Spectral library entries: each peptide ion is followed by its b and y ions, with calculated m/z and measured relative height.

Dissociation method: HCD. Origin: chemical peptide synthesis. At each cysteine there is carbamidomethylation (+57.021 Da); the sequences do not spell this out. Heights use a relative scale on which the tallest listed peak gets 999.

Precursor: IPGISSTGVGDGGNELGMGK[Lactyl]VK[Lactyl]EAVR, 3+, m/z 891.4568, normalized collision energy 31
175.1190;999 "y1"
211.1441;61 "b2"
268.1656;16 "b3"
274.1874;207 "y2"
345.2245;99 "y3"
381.2496;91 "b4"
468.2816;18 "b5"
474.2671;148 "y4"
487.2875;151 "y7^2+"
609.8292;121 "y10^2+"
674.3832;609 "y5"
713.3828;87 "b8"
773.4516;536 "y6"
812.4512;411 "b9"
816.4247;208 "y14^2+"
869.4727;451 "b10"
973.5677;285 "y7"
980.4938;38 "y18^2+"
984.4996;105 "b11"
1030.5891;505 "y8"
1098.5426;199 "b13"
1161.6296;183 "y9"
1212.5854;118 "b14"
1218.6511;797 "y10"
1331.7351;100 "y11"
1341.6281;16 "b15"
1699.7955;12 "b19"

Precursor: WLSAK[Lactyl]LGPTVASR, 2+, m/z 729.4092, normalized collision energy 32
175.1190;773 "y1"
262.1510;107 "y2"
300.1707;544 "b2"
333.1881;81 "y3"
387.2027;207 "b3"
432.2565;22 "y4"
458.2398;98 "b4"
500.7929;54 "y9^2+"
598.8373;256 "b11^2+"
630.3569;788 "y6"
636.3695;20 "y12^2+"
642.3533;7 "b12^2+"
658.3559;90 "b5"
687.3784;999 "y7"
771.4399;33 "b6"
800.4625;924 "y8"
828.4614;27 "b7"
1000.5786;391 "y9"
1026.5619;6 "b9"
1071.6157;100 "y10"
1158.6477;807 "y11"
1271.7318;58 "y12"

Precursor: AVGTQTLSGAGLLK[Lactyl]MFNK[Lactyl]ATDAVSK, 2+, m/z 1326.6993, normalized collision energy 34
147.1128;523 "y1"
171.1128;589 "b2"
228.1343;155 "b3"
234.1448;991 "y2"
329.1819;289 "b4"
333.2133;389 "y3"
404.2504;811 "y4"
457.2405;284 "b5"
519.2773;563 "y5"
558.2882;261 "b6"
620.3250;772 "y6"
671.3723;187 "b7"
691.3621;999 "y7"
891.4782;686 "y8"
1005.5211;843 "y9"
1152.5895;555 "y10"
1283.6300;885 "y11"
1483.7461;753 "y12"
1596.8302;559 "y13"
1766.9357;602 "y15"
1982.0262;314 "y18"

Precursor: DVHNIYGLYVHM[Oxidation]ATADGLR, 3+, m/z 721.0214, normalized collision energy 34
175.1190;587 "y1"
288.2030;102 "y2"
345.2245;999 "y3"
352.1616;566 "b3"
460.2514;112 "y4"
466.2045;748 "b4"
494.2375;270 "y9^2+"
531.2885;201 "y5"
579.2885;349 "b5"
632.3362;361 "y6"
703.3734;652 "y7"
710.3561;105 "y13^2+"
742.3519;118 "b6"
791.8878;241 "y14^2+"
799.3734;229 "b7"
850.4088;392 "y8"
851.4063;208 "b15^2+"
905.4512;120 "y16^2+"
912.4574;270 "b8"
987.4677;333 "y9"
1075.5208;246 "b9"
1174.5891;185 "b10"
1249.5994;103 "y11"

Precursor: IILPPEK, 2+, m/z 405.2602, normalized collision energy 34
147.1128;58 "y1"
227.1754;224 "b2"
235.6341;31 "y4^2+"
276.1554;51 "y2"
373.2082;352 "y3"
470.2609;999 "y4"
583.3450;155 "y5"
696.4291;35 "y6"

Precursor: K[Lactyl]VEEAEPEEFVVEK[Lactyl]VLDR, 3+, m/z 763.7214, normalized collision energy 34
175.1190;504 "y1"
290.1459;382 "y2"
300.1918;128 "b2"
351.7109;27 "y5^2+"
403.2299;222 "y3"
428.2083;22 "b7^2+"
429.2344;197 "b3"
465.7664;32 "y7^2+"
492.7296;44 "b8^2+"
502.2984;273 "y4"
557.2510;40 "b9^2+"
558.2770;86 "b4"
629.3141;184 "b5"
680.3193;24 "b11^2+"
702.4145;349 "y5"
758.3567;535 "b6"
831.4570;619 "y6"
855.4094;34 "b7"
930.5255;999 "y7"
984.4520;118 "b8"
1029.5939;385 "y8"
1113.4946;325 "b9"
1176.6624;213 "y9"
1260.5630;88 "b10"
1305.7048;95 "y10"
1359.6315;34 "b11"
1531.8003;29 "y12"